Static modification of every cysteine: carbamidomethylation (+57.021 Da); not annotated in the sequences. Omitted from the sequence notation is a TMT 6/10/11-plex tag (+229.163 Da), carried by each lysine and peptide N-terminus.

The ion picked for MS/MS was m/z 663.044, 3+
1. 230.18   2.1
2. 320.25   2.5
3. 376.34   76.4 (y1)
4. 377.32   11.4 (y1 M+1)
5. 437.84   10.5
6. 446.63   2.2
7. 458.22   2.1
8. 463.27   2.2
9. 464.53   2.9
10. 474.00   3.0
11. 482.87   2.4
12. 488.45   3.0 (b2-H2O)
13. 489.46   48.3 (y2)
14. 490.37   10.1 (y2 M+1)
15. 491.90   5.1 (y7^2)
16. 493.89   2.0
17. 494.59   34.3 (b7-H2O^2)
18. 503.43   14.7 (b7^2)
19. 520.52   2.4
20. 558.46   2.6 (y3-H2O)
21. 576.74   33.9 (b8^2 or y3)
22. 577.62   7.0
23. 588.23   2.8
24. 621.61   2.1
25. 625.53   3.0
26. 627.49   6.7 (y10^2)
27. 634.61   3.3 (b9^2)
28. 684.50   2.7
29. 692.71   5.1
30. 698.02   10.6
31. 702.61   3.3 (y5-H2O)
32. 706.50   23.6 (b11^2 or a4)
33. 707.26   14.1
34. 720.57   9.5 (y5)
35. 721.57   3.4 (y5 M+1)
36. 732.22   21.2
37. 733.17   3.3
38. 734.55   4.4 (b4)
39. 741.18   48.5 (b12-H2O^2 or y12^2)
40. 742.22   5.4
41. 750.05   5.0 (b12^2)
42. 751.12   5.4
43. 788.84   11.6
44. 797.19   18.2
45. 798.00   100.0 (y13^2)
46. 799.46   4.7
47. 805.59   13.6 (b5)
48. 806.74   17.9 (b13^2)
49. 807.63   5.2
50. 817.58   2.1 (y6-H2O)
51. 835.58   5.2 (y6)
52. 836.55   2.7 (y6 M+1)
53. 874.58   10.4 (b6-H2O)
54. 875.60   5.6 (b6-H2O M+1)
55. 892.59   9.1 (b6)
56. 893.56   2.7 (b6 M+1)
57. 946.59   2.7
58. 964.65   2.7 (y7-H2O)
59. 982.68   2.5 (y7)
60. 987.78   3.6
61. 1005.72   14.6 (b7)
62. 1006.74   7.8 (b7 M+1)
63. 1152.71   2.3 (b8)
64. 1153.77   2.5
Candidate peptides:
1. YLDIASIFDGSSLK	99%
Modified residues: only the fixed ones; Chemical formula: C86[13C]8H149N17[15N]2O27; Share of listed intensity explained: 77%; Backbone bonds with an ion: 9 of 13; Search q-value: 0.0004; Protein's organism: Pelagomonas calceolata; Measured neutral mass: 1986.110 Da; Stretches of unproven order: L2-I4, G10-S12

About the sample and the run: Species: Pelagomonas calceolata. The study examines how the marine pelagophyte Pelagomonas calceolata acclimates to combined iron and light limitation. Cultures grown at high or low light and iron replete, deplete, or iron-resupplied were sampled at day and night for TMT-labelled proteomics, pooled into five TMT 10-plex sets with internal reference channels and fractionated by high-pH chromatography. Recorded for this sample: strain: CCMP1756; material: cells; medium: Aquil synthetic seawater; mixed conditions: iron replete, deplete and resupply at high and low light, day and night, plus pooled reference; fraction: 9. Proteolysis was carried out with trypsin. Recorded with CID fragmentation (instrument: LTQ Orbitrap Velos). Expect fragment mass errors of up to 0.5 m/z.